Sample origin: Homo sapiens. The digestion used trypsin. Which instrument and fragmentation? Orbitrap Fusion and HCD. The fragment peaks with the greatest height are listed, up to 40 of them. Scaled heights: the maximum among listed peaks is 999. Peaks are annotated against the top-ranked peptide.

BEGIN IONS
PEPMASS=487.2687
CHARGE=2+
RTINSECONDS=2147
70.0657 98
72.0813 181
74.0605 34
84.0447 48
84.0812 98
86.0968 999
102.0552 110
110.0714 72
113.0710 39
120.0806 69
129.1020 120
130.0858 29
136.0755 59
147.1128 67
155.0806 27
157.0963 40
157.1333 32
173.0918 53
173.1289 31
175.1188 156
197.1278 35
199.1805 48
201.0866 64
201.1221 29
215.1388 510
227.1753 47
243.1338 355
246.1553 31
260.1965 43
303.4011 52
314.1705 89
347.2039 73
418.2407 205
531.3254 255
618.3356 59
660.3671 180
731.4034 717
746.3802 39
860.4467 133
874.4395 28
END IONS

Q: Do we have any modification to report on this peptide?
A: Negative.

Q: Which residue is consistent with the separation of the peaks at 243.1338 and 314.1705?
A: Taking the difference yields 71.0367, in agreement with alanine (A), residue mass 71.0371.

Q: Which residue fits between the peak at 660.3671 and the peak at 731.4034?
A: Difference 71.0363, in line with alanine (A) (residue mass 71.0371).

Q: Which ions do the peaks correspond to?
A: y1 (175.1188), y2 (246.1553), y3 (347.2039), y4 (418.2407), y5 (531.3254), y6 (660.3671), y7 (731.4034), y8 (860.4467), b2 (243.1338), b3 (314.1705), a2 (215.1388), internal AT-H2O (155.0806), internal AT (173.0918), internal EA (201.0866), imm(T) (74.0605), imm(E-H2O) (84.0447), imm(L/I) (86.0968), imm(E) (102.0552)

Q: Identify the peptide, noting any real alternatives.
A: LEAELATAR [high, 99%]

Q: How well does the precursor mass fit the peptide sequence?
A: The calculated m/z comes out at 487.2693, for an error of -1.2 ppm.